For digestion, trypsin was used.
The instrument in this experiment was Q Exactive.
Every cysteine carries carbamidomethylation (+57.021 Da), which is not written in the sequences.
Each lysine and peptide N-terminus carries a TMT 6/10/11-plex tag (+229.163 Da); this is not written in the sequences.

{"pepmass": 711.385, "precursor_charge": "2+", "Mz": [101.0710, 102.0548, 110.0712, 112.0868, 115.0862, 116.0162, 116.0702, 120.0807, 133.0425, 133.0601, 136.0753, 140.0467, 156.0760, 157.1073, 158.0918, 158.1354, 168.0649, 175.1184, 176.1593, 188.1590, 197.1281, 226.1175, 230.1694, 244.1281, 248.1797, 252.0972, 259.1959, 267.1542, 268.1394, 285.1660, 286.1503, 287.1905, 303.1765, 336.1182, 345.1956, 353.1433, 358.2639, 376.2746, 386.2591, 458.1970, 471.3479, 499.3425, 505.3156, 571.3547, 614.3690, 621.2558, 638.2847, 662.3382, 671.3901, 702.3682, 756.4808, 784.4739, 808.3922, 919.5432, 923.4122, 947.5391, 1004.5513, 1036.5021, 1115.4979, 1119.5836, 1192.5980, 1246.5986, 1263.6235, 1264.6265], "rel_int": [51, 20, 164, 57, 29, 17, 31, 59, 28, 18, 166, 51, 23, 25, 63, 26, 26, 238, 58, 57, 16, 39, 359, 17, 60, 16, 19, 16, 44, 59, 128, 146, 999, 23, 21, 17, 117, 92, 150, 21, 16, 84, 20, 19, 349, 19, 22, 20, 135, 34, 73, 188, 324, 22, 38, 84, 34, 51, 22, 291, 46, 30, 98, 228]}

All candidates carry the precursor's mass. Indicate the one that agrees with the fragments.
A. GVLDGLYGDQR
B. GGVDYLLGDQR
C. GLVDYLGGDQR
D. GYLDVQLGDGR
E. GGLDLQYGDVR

GVLDGLYGDQR, choice A.

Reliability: 0.99
Peak identities: 175.1184 [y1 +R], 303.1765 [y2 +Q], 638.2847 [y5 +YGD], 808.3922 [y7 +GL], 923.4122 [y8 +D], 1036.5021 [y9 +L], 287.1905 [b1 +G], 386.2591 [b2 +V], 499.3425 [b3 +L], 614.3690 [b4 +D], 671.3901 [b5 +G], 784.4739 [b6 +L], 947.5391 [b7 +Y], 1004.5513 [b8 +G], 1119.5836 [b9 +D], 157.1073 [y1-H2O], 158.0918 [y1-NH3], 285.1660 [y2-H2O], 286.1503 [y2-NH3], 458.1970 [y4-NH3], 621.2558 [y5-NH3], 259.1959 [a1], 358.2639 [a2], 471.3479 [a3], 756.4808 [a6], 919.5432 [a7], 702.3682 [prec-H2O++], 336.1182 [int. YGD], 101.0710 [Q immonium], 112.0868 [R-NH3 immonium], 136.0753 [Y immonium], 230.1694 [intact tag]